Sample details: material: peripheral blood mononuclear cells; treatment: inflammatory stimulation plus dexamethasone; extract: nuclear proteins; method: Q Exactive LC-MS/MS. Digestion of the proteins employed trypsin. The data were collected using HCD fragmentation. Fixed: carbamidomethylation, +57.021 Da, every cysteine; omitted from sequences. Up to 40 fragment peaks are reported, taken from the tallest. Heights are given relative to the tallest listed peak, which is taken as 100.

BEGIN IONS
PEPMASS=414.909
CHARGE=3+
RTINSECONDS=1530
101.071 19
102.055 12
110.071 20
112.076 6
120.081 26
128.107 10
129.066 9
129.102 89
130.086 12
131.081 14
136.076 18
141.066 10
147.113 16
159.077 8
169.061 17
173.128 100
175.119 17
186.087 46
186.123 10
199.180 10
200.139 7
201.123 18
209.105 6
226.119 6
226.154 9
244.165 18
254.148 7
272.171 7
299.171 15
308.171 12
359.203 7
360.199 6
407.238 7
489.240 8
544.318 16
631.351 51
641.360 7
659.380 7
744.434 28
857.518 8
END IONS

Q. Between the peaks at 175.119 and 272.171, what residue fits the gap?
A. Peak-to-peak difference 97.052; matches proline (P), residue mass 97.053.

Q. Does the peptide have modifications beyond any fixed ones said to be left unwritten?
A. None.

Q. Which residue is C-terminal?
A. It is arginine (R).

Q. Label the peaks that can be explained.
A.
mz,ion
175.119,y1
272.171,y2
359.203,y3
544.318,y5
631.351,y6
744.434,y7
857.518,y8
201.123,b2
254.148,b3-H2O
173.128,a2
244.165,a3
299.171,internal ANL

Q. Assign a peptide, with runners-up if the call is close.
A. TVANLLSGKSPR
Confidence: 99%

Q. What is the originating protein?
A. Treacle protein (TCOF1, Q13428), residues 147 to 158.

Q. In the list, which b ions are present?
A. b2.

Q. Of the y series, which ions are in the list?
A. y1, y2, y3, y5, y6, y7 and y8.